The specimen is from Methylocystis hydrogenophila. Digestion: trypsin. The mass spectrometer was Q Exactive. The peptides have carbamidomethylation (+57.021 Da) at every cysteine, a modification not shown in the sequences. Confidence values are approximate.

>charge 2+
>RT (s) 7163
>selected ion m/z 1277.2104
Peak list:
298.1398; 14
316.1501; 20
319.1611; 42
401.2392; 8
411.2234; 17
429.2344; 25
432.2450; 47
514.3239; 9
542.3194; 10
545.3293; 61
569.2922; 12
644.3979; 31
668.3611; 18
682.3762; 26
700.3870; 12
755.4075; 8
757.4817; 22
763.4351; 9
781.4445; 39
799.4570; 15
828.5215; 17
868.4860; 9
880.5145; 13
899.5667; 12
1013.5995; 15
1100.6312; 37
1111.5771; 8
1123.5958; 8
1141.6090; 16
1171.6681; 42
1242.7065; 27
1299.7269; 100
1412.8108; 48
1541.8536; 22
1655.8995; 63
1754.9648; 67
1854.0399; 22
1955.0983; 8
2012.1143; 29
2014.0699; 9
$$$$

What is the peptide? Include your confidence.
LDSLLGTVVNELGAASNAALVIIGDK
Chance of being right: 99%

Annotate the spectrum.
298.1398: b3-H2O, 316.1501: b3, 319.1611: y3, 401.2392: a4, 411.2234: b4-H2O, 429.2344: b4, 432.2450: y4, 514.3239: a5, 542.3194: b5, 545.3293: y5, 644.3979: y6, 682.3762: b7-H2O, 700.3870: b7, 757.4817: y7, 781.4445: b8-H2O, 799.4570: b8, 828.5215: y8, 880.5145: b9-H2O, 1013.5995: y10, 1100.6312: y11, 1123.5958: b11-H2O, 1141.6090: b11, 1171.6681: y12, 1242.7065: y13, 1299.7269: y14, 1412.8108: y15, 1541.8536: y16, 1655.8995: y17, 1754.9648: y18, 1854.0399: y19, 1955.0983: y20, 2012.1143: y21

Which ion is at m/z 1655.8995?
At m/z 1655.8995: y17, corresponding to the last 17 residues (NELGAASNAALVIIGDK), charge 1+.

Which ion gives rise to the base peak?
That's y14 at m/z 1299.7269, in other words the last 14 residues (GAASNAALVIIGDK), charge 1+.

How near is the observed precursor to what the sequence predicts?
The calculated m/z is 1277.2103, so the error is 0.0 ppm.